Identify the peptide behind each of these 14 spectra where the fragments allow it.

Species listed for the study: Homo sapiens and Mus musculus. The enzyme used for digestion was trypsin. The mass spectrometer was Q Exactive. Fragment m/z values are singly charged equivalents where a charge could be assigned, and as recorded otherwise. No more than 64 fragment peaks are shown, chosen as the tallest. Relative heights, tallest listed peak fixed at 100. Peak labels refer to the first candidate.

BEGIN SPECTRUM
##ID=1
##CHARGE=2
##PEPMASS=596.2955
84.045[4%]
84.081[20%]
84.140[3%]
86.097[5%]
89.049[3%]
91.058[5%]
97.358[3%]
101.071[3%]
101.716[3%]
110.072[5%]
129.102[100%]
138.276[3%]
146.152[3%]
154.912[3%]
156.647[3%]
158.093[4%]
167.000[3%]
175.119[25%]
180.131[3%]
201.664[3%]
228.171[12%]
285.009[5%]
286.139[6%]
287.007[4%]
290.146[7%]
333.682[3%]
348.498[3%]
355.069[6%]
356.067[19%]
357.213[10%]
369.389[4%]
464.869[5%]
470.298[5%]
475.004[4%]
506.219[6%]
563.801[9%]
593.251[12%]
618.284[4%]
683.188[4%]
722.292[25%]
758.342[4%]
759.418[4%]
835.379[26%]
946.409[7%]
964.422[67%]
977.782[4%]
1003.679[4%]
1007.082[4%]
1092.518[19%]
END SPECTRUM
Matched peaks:
- 175.119: y1
- 290.146: y2
- 506.219: y4
- 593.251: y5
- 722.292: y6
- 835.379: y7
- 964.422: y8
- 1092.518: y9
- 228.171: b2
- 357.213: b3
- 470.298: b4
- 158.093: y1-NH3
- 946.409: y8-H2O
- 84.045: immonium E-H2O
- 84.081: immonium K-NH3
- 86.097: immonium L/I
Candidate: VKELESSEDR
Confidence: 99%
Modifications: none
Molecular formula: C48H82N14O21
Precursor mass error: -1.2 ppm
Intensity explained: 51%
Cleavages seen: 8 of 9

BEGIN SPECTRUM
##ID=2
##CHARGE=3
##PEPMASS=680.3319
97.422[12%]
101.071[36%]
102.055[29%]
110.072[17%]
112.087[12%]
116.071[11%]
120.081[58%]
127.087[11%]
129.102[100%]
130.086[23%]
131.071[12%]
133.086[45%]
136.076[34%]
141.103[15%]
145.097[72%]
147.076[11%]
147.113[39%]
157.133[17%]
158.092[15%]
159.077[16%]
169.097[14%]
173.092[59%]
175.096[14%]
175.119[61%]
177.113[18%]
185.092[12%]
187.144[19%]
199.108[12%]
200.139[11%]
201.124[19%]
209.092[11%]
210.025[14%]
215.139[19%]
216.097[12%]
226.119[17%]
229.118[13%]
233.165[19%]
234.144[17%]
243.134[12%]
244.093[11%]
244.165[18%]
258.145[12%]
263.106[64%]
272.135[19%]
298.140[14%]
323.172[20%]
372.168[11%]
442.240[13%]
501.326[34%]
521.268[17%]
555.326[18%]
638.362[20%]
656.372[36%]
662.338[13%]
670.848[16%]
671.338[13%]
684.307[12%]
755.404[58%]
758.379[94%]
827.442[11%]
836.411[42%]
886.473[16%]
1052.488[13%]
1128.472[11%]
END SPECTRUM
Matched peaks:
- 175.119: y1
- 521.268: y5
- 836.411: y8
- 1052.488: y10
- 272.135: b2
- 442.240: b4
- 555.326: b5
- 656.372: b6
- 158.092: y1-NH3
- 638.362: b6-H2O
- 102.055: immonium E
- 112.087: immonium R-NH3
Candidate: RDGLLTPSM(+15.99)SESDLTTSGR
Confidence: 90%
Modifications: oxidation on M9
Molecular formula: C81H139N25O34S
Precursor mass error: +5.0 ppm
Intensity explained: 19%
Cleavages seen: 8 of 18
Species: Mus musculus

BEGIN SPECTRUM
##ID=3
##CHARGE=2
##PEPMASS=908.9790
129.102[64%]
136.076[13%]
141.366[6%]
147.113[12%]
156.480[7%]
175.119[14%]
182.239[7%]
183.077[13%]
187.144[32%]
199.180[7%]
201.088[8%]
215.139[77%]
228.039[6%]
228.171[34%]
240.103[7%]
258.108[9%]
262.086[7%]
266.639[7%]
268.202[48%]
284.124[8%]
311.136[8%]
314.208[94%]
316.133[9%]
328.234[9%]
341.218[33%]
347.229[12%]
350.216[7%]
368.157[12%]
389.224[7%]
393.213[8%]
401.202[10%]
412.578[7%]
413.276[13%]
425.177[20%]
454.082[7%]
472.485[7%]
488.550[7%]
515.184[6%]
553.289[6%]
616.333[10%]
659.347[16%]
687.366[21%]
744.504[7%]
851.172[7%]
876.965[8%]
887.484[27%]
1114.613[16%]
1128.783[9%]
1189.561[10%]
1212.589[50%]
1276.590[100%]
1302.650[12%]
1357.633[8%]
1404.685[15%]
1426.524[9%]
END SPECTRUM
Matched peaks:
- 147.113: y1
- 341.218: y3
- 1276.590: y11
- 1404.685: y12
- 215.139: b2
- 314.208: b3
- 413.276: b4
- 129.102: y1-H2O
- 1212.589: y11-CH4SO
- 187.144: a2
- 136.076: immonium Y
Candidate: TLVVKPEDVYAM(+15.99)NPPK
Confidence: 90%
Modifications: oxidation on M12
Molecular formula: C82H133N19O25S
Precursor mass error: -0.3 ppm
Intensity explained: 51%
Cleavages seen: 6 of 15

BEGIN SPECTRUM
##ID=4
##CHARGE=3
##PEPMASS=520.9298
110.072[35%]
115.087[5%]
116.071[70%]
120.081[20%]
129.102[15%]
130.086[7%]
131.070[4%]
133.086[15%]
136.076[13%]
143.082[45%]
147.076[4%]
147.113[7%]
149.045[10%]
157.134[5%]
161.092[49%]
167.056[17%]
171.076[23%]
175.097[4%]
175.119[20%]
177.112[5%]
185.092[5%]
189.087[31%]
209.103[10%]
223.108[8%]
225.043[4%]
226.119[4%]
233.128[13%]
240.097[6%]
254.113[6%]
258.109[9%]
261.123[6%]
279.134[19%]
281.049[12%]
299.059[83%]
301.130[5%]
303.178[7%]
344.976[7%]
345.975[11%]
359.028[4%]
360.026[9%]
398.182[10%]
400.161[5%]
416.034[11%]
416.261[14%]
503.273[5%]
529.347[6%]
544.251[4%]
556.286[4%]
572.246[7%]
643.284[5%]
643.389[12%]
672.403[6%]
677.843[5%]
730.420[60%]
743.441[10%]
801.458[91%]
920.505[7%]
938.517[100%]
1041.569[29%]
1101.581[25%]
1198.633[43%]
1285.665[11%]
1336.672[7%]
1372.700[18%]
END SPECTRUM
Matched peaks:
- 175.119: y1
- 303.178: y2
- 416.261: y3
- 529.347: y4
- 643.389: y5
- 730.420: y6
- 801.458: y7
- 938.517: y8
- 1101.581: y9
- 1198.633: y10
- 1285.665: y11
- 1372.700: y12
- 189.087: b2
- 920.505: y8-H2O
- 677.843: y12-H2O++
- 171.076: b2-H2O
- 258.109: b3-H2O
- 161.092: a2
- 185.092: int. SP
- 209.103: int. HA
- 233.128: int. PY-CO
- 261.123: int. PY
- 301.130: int. YH
- 398.182: int. PYH
- 110.072: immonium H
- 136.076: immonium Y
Candidate: STSSPYHASNLLQR
Confidence: 99%
Modifications: none
Molecular formula: C66H105N21O23
Precursor mass error: -1.1 ppm
Intensity explained: 56%
Cleavages seen: 12 of 13
Species: Mus musculus

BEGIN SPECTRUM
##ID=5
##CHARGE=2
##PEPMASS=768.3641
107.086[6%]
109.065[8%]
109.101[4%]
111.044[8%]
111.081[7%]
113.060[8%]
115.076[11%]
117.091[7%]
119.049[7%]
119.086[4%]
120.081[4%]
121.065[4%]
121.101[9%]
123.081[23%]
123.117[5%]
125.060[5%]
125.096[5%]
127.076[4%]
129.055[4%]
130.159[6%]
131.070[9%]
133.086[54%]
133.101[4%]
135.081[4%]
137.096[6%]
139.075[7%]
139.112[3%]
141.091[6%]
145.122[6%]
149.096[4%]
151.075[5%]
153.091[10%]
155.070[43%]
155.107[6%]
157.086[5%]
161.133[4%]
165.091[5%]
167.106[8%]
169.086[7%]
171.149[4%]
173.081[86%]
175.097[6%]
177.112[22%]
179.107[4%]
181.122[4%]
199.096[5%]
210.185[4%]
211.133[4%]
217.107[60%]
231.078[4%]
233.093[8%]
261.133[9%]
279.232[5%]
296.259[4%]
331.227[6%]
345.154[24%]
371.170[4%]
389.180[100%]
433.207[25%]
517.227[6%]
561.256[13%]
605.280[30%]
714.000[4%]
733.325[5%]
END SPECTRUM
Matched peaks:
- 605.280: y5
- 389.180: b4
- 371.170: b4-H2O
Candidate: M(+15.99)AAVVLGGDTM(+15.99)GPER
Confidence: 60%

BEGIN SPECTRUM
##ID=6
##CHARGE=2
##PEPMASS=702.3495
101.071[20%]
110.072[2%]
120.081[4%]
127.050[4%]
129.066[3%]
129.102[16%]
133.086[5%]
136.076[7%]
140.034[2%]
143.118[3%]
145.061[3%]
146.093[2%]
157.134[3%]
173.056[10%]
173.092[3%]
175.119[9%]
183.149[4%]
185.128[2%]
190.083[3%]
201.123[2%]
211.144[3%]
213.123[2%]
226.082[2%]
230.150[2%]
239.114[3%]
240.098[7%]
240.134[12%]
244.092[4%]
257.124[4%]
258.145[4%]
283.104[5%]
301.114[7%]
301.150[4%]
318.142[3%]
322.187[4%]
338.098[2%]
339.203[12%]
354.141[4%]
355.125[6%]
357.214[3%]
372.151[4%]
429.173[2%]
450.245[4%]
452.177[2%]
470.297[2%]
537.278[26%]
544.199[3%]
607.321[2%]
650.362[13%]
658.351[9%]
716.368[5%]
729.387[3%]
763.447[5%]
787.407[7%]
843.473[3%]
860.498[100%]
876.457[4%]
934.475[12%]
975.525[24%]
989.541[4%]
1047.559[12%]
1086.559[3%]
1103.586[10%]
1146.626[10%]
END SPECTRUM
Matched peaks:
- 175.119: y1
- 322.187: y2
- 450.245: y3
- 537.278: y4
- 650.362: y5
- 763.447: y6
- 860.498: y7
- 975.525: y8
- 1103.586: y9
- 173.056: b2
- 301.114: b3
- 429.173: b4
- 544.199: b5
- 843.473: y7-NH3
- 1086.559: y9-NH3
- 607.321: y10-H2O++
- 283.104: b3-H2O
- 145.061: a2
- 183.149: int. PL-CO
- 201.123: int. LS
- 211.144: int. PL
- 244.092: int. DQ
- 257.124: int. QQ
- 372.151: int. DQQ
- 101.071: immonium Q
- 120.081: immonium F
Candidate: GDQQDPLLSQFR
Confidence: 99%
Modifications: none
Molecular formula: C60H94N18O21
Precursor mass error: +0.3 ppm
Intensity explained: 59%
Cleavages seen: 10 of 11
Species: Mus musculus

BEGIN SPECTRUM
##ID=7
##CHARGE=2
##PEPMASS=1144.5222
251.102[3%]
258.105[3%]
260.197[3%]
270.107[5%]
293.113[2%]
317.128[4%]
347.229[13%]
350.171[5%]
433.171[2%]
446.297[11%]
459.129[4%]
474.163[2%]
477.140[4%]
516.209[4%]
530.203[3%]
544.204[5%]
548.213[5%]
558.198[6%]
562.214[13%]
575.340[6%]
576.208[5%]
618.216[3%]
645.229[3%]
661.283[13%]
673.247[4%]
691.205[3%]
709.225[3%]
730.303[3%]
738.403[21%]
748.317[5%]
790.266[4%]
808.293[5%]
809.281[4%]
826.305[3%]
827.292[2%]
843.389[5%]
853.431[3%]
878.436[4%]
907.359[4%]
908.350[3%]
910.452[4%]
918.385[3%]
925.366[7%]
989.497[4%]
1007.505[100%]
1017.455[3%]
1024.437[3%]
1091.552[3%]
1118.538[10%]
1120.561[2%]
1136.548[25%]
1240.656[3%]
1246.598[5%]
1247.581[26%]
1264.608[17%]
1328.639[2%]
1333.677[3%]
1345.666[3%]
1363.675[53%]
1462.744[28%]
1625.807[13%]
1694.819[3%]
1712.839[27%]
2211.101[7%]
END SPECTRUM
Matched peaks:
- 260.197: y2
- 347.229: y3
- 446.297: y4
- 575.340: y5
- 738.403: y6
- 853.431: y7
- 910.452: y8
- 1007.505: y9
- 1136.548: y10
- 1264.608: y11
- 1363.675: y12
- 1462.744: y13
- 1625.807: y14
- 1712.839: y15
- 477.140: b5
- 576.208: b6
- 826.305: b8
- 925.366: b9
- 1024.437: b10
- 989.497: y9-H2O
- 1118.538: y10-H2O
- 1246.598: y11-H2O
- 1247.581: y11-NH3
- 1345.666: y12-H2O
- 1694.819: y15-H2O
- 459.129: b5-H2O
- 558.198: b6-H2O
- 645.229: b7-H2O
- 808.293: b8-H2O
- 907.359: b9-H2O
- 548.213: a6
- 251.102: int. SY
- 270.107: int. PGD
- 293.113: int. YE
- 317.128: int. C(+57.02)GV
- 350.171: int. VSY
- 433.171: int. PGDY
- 562.214: int. PGDYE
- 661.283: int. PGDYEV
Candidate: DGSC(+57.02)GVSYVVQEPGDYEVSIK
Confidence: 99%
Modifications: carbamidomethylation on C4
Molecular formula: C98H150N24O37S
Precursor mass error: -0.7 ppm
Intensity explained: 84%
Cleavages seen: 15 of 20

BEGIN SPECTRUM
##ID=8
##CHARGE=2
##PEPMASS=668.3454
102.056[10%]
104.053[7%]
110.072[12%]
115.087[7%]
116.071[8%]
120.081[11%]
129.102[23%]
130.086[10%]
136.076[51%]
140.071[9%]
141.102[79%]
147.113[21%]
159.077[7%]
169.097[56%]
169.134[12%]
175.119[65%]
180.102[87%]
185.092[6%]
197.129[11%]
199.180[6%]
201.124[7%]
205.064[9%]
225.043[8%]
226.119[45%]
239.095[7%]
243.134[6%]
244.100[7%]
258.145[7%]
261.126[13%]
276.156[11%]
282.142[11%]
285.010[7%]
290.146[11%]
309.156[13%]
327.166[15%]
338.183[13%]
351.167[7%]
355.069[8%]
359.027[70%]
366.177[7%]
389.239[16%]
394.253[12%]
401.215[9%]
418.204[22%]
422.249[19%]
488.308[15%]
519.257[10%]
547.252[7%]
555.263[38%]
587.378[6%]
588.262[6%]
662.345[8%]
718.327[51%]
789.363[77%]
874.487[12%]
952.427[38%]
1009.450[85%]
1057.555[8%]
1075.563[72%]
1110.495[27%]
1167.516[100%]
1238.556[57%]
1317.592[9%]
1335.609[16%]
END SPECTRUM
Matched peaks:
- 147.113: y1
- 276.156: y2
- 389.239: y3
- 488.308: y4
- 587.378: y5
- 874.487: y8
- 1075.563: y11
- 261.126: b2
- 129.102: y1-H2O
- 130.086: y1-NH3
- 258.145: y2-H2O
- 1057.555: y11-H2O
- 197.129: b2-CH4SO
- 102.056: immonium E
- 104.053: immonium M
Candidate: IM(+15.99)GGSGTEVVLEK
Confidence: 90%
Modifications: oxidation on M2
Molecular formula: C56H98N14O21S
Precursor mass error: +0.8 ppm
Intensity explained: 16%
Cleavages seen: 7 of 12
Species: Mus musculus

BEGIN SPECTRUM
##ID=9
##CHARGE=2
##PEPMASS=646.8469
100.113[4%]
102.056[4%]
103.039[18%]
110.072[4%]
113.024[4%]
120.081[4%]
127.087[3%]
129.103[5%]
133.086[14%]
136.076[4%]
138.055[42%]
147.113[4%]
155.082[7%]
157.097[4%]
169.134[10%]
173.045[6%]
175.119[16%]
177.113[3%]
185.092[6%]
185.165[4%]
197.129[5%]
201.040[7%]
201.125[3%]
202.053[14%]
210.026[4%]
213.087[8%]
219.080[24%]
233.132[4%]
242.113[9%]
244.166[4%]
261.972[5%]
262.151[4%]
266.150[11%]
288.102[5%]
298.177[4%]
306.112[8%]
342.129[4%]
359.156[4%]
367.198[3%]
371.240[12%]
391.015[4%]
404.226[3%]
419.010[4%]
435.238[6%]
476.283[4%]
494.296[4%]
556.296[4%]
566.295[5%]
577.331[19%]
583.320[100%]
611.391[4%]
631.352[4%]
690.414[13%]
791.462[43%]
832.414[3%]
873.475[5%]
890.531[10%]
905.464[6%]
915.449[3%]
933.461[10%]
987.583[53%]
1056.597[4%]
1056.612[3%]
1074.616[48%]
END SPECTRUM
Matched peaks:
- 175.119: y1
- 262.151: y2
- 476.283: y4
- 577.331: y5
- 690.414: y6
- 791.462: y7
- 890.531: y8
- 987.583: y9
- 494.296: y9++
- 1074.616: y10
- 219.080: b2
- 306.112: b3
- 1056.612: y10-H2O
- 155.082: b2-CH4SO
- 242.113: b3-CH4SO
- 288.102: b3-H2O
- 298.177: int. PVT
Candidate: AM(+15.99)SPVTITTISR
Confidence: 99%
Modifications: oxidation on M2
Molecular formula: C54H97N15O19S
Precursor mass error: -1.0 ppm
Intensity explained: 41%
Cleavages seen: 9 of 11
Species: Mus musculus

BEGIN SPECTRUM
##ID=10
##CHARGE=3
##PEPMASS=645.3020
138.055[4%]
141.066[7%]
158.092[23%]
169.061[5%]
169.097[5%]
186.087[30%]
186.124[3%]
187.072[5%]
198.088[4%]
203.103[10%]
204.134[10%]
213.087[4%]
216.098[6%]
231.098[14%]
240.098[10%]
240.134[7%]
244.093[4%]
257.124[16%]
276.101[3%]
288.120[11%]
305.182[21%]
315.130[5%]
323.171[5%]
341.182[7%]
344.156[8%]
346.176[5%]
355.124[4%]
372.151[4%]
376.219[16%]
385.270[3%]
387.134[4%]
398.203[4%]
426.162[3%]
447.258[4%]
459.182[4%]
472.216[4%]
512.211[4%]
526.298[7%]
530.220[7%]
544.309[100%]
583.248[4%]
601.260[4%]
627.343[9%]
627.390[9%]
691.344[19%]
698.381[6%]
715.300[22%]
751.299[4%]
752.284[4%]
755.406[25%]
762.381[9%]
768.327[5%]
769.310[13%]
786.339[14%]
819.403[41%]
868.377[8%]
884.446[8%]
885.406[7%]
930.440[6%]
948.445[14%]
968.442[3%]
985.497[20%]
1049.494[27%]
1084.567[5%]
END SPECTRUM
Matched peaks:
- 204.134: y2
- 305.182: y3
- 376.219: y4
- 447.258: y5
- 544.309: y6
- 691.344: y7
- 346.176: y7++
- 762.381: y8
- 819.403: y9
- 948.445: y10
- 1049.494: y11
- 186.087: b2
- 257.124: b3
- 344.156: b4
- 472.216: b5
- 715.300: b7
- 786.339: b8
- 885.406: b9
- 186.124: y2-H2O
- 526.298: y6-H2O
- 627.343: y7-CH4SO
- 698.381: y8-CH4SO
- 755.406: y9-CH4SO
- 884.446: y10-CH4SO
- 930.440: y10-H2O
- 985.497: y11-CH4SO
- 1084.567: y12-CH4SO
- 169.061: b2-NH3
- 240.098: b3-NH3
- 583.248: b6-NH3
- 768.327: b8-H2O
- 769.310: b8-NH3
- 868.377: b9-NH3
- 968.442: b10-H2O
- 158.092: a2
- 169.097: int. PA
- 187.072: int. DA
- 198.088: int. SQ-H2O
- 203.103: int. TE-CO
- 213.087: int. TE-H2O
- 216.098: int. SQ
- 231.098: int. TE
- 240.134: int. PAA
- 244.093: int. QD
- 276.101: int. GAM(+15.99)
- 288.120: int. TEG
- 315.130: int. QDA
- 341.182: int. PAAT
- 372.151: int. QQD
- 398.203: int. PAATG
- 459.182: int. SQQD
Candidate: NAASQQDAVTEGAM(+15.99)PAATGK
Confidence: 99%
Modifications: oxidation on M14
Molecular formula: C77H128N24O32S
Precursor mass error: -0.3 ppm
Intensity explained: 91%
Cleavages seen: 16 of 19
Species: Mus musculus

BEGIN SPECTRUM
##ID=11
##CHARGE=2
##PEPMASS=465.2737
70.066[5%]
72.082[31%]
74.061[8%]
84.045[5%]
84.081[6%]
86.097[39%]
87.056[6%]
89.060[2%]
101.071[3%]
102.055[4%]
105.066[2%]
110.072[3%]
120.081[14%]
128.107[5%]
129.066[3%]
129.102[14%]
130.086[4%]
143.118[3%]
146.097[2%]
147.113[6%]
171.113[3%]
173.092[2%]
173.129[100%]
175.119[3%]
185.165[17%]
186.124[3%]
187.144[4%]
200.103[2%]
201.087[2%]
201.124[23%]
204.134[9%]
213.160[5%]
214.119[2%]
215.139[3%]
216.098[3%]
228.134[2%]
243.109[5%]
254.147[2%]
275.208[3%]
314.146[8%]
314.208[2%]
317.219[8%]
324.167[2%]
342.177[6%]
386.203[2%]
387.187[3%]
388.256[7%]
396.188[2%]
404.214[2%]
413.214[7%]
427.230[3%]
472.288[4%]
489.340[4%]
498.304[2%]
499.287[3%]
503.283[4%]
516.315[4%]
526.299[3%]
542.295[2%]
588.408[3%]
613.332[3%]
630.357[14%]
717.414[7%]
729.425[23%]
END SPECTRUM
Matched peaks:
- 147.113: y1
- 204.134: y2
- 317.219: y3
- 388.256: y4
- 171.113: b2
- 542.295: b5
- 613.332: b6
- 129.102: y1-H2O
- 130.086: y1-NH3
- 186.124: y2-H2O
- 499.287: y5-H2O
- 143.118: a2
- 84.045: immonium E-H2O
- 84.081: immonium K-NH3
- 86.097: immonium L/I
- 87.056: immonium N
- 102.055: immonium E
Candidate: LGKNEAIGK
Confidence: 75%

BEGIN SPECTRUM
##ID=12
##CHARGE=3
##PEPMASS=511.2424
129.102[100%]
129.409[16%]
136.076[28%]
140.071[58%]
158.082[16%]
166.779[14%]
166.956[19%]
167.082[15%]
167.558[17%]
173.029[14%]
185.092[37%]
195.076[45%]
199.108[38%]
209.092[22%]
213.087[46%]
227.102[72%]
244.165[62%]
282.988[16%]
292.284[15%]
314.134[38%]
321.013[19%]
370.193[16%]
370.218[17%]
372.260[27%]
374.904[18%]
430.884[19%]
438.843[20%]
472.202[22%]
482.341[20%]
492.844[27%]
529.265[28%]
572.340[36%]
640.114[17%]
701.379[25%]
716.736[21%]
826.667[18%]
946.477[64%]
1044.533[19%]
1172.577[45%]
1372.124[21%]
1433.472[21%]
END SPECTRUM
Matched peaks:
- 244.165: y2
- 372.260: y3
- 572.340: y5
- 701.379: y6
- 946.477: y9
- 1172.577: y11
- 129.102: y1-H2O
- 529.265: y10-H2O++
- 213.087: b2-H2O
- 314.134: int. PES
- 472.202: int. PESSA
Candidate: ETEPESSAEAEKPK
Confidence: 90%
Modifications: none
Molecular formula: C63H102N16O28
Precursor mass error: +0.3 ppm
Intensity explained: 41%
Cleavages seen: 6 of 13
Species: Mus musculus

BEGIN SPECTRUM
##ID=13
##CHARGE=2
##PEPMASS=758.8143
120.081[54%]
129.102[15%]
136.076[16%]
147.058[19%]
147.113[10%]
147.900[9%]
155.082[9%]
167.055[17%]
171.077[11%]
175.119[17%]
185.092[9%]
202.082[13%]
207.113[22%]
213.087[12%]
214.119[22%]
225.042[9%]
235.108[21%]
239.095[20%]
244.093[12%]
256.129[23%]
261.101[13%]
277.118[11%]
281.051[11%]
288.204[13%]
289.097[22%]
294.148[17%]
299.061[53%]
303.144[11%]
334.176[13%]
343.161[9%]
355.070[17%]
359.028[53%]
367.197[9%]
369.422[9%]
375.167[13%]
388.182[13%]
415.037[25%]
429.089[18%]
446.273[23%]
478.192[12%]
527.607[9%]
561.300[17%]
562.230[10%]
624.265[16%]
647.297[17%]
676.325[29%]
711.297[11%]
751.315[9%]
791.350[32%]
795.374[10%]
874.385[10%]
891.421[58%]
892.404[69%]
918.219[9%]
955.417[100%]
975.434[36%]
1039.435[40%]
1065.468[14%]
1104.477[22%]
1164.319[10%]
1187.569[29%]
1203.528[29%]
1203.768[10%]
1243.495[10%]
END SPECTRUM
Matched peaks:
- 175.119: y1
- 288.204: y2
- 446.273: y4
- 561.300: y5
- 676.325: y6
- 791.350: y7
- 892.404: y8
- 1039.435: y9
- 202.082: b3
- 478.192: b5
- 874.385: y8-H2O
- 975.434: y9-CH4SO
- 1104.477: y10-CH4SO
- 120.081: immonium F
Candidate: GGSFEM(+15.99)TDDDSAIR
Confidence: 99%
Modifications: oxidation on M6
Molecular formula: C60H93N17O27S
Precursor mass error: -0.5 ppm
Intensity explained: 29%
Cleavages seen: 9 of 13

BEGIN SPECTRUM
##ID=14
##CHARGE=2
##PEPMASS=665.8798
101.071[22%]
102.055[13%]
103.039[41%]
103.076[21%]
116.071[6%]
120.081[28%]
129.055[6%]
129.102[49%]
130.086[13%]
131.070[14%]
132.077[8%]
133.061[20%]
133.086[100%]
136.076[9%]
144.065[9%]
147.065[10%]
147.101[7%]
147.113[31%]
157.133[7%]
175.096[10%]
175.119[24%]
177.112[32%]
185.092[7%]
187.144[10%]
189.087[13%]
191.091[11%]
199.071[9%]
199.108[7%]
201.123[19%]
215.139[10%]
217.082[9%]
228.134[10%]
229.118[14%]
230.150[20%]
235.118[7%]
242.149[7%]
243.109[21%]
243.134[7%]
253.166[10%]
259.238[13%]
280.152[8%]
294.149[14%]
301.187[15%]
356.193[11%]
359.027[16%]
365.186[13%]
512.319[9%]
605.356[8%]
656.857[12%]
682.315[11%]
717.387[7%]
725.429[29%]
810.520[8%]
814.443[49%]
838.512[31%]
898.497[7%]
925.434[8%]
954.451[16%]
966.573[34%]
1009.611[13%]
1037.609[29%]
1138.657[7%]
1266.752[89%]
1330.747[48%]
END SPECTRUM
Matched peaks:
- 147.113: y1
- 294.149: y2
- 365.186: y3
- 512.319: b4
- 725.429: b6
- 838.512: b7
- 966.573: b8
- 1037.609: b9
- 129.102: y1-H2O
- 130.086: y1-NH3
- 230.150: y2-CH4SO
- 301.187: y3-CH4SO
- 253.166: b2-NH3
- 810.520: a7
- 1009.611: a9
- 1330.747: p
- 101.071: immonium Q
- 102.055: immonium E
Candidate: LRLEVNLQAM(+15.99)K
Confidence: 99%
Modifications: oxidation on M10
Molecular formula: C57H103N17O17S
Precursor mass error: +0.9 ppm
Intensity explained: 34%
Cleavages seen: 6 of 10